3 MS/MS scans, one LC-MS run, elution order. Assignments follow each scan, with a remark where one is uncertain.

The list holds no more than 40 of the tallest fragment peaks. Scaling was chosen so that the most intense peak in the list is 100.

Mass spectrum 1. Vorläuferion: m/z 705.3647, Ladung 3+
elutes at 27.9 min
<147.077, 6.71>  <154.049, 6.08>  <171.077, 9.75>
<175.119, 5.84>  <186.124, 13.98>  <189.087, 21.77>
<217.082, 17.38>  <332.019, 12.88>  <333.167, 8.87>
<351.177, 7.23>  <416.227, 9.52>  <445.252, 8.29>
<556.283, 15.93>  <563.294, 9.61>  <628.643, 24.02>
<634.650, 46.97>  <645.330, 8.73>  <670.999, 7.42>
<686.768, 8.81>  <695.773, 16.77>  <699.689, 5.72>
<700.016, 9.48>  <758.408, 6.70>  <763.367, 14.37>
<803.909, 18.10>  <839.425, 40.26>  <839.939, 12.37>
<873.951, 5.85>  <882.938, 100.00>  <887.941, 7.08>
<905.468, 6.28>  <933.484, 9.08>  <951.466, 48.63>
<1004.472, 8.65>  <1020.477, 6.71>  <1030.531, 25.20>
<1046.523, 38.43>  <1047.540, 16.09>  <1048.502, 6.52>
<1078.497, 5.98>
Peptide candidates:
1) LVHAKEGFQGCLASVDLNGR (prob. 90%)
Modifications: none | Explained intensity: 35%
Peak annotations: 175.119 y(1); 556.283 y(5)-H2O; 634.650 y(18)^3+; 699.689 precursor-NH3^3+; 700.016 precursor-NH3^3+ isotope; 882.938 y(17)^2+; 951.466 y(18)^2+

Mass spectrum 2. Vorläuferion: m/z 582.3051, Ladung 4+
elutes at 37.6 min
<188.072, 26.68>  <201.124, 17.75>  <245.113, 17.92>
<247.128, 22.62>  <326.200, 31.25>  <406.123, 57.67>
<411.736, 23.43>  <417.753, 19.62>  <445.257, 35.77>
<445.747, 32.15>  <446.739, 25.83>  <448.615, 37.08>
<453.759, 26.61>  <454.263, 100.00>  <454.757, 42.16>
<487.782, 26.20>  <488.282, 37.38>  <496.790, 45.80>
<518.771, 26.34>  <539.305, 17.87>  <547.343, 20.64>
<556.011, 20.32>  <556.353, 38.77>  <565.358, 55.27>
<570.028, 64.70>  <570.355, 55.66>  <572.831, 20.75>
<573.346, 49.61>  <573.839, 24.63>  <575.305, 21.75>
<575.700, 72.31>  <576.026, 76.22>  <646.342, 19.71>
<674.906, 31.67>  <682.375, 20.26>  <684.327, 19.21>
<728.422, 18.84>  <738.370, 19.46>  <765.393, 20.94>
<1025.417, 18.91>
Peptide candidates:
1) LDVNHFAPDELTVKTKDGVVE (prob. 90%)
Modifications: none | Explained intensity: 9%
Peak annotations: 201.124 a(2); 247.128 y(2); 487.782 y(9)^2+; 646.342 y(6); 738.370 y(20)^3+; 765.393 y(14)^2+

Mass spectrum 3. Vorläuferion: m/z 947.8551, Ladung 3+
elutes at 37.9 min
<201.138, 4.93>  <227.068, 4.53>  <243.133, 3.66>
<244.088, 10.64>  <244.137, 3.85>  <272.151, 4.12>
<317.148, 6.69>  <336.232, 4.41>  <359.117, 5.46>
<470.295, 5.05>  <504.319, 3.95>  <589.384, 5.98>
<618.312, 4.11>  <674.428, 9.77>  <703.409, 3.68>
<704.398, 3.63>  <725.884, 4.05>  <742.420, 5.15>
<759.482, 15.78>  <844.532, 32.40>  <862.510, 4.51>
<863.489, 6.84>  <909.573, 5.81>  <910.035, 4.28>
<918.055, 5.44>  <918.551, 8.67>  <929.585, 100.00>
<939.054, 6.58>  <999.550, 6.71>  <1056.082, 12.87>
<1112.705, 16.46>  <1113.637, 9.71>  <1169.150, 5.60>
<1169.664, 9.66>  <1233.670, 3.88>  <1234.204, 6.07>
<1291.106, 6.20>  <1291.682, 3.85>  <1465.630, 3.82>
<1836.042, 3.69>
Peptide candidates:
1) LEKVTTEAKLKKLEEEQIILEDQN (prob. 60%)
2) other (prob. 40%)
Peak annotations: 243.133 b(2); 244.088 y(2)-NH3; 359.117 y(3)-NH3; 470.295 b(4); 862.510 b(15)-NH3^2+; 999.550 b(17)^2+; 1056.082 b(18)^2+; 1113.637 b(10); 1291.682 y(22)-NH3^2+

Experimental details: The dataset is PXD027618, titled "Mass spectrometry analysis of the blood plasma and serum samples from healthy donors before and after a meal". The sample under study is from Homo sapiens. Sample conditions: material: blood serum; clinical group: healthy; extract: endogenous peptides (below 10 kDa ultrafiltrate, C18 desalted). There was no protease digestion in this experiment. Tandem mass spectra were obtained on Q Exactive HF.